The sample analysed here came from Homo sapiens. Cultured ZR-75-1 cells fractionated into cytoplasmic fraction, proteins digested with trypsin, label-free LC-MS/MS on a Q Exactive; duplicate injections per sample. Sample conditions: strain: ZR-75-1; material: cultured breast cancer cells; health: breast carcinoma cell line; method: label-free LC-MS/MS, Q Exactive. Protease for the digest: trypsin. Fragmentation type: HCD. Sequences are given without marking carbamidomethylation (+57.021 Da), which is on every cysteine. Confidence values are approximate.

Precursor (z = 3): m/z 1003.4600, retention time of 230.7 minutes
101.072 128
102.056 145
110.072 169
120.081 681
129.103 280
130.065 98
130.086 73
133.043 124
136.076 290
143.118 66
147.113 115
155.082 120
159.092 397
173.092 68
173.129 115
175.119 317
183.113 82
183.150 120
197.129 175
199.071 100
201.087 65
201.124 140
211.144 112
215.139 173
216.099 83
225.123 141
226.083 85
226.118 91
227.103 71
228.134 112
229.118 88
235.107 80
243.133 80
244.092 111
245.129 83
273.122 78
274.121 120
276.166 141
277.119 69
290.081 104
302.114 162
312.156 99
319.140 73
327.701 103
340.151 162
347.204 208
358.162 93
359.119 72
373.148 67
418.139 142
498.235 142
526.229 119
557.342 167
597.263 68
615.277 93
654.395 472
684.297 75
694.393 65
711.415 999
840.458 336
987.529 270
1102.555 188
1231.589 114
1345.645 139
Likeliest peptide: ELDWASINGFCEQLNEDFEGPPLATR (99%)
Modified residues: only the fixed ones | Calculated mass: 3007.3658 Da | Intensity explained: 79% | Protein match: ADP-ribosylation factor-binding protein GGA1 (GGA1, Q9UJY5) | Protein positions: 24-49 | Organism: Homo sapiens | Observed mass: 3007.358 Da
Ion assignments: 175.12 [y1], 276.17 [y2], 347.20 [y3], 557.34 [y5], 654.40 [y6], 327.70 [y6++], 711.42 [y7], 840.46 [y8], 987.53 [y9], 1102.56 [y10], 1231.59 [y11], 1345.65 [y12], 243.13 [b2], 358.16 [b3], 615.28 [b5], 694.39 [y7-NH3], 225.12 [b2-H2O], 340.15 [b3-H2O], 526.23 [b4-H2O], 597.26 [b5-H2O], 684.30 [b6-H2O], 102.06 [a1], 215.14 [a2], 155.08 [internal GP], 173.09 [internal AT], 173.13 [internal SI-CO], 183.11 [internal SI-H2O], 183.15 [internal PL-CO], 201.12 [internal SI], 211.14 [internal PL], 216.10 [internal NE-CO], 226.08 [internal NE-H2O], 228.13 [internal IN], 229.12 [internal LD], 244.09 [internal NE], 274.12 [internal DW-CO], 277.12 [internal FE], 290.08 [internal CE], 302.11 [internal DW], 319.14 [internal NGF], 359.12 [internal NED], 418.14 [internal CEQ], 101.07 [immonium Q], 120.08 [immonium F], 133.04 [immonium C(cam)], 159.09 [immonium W]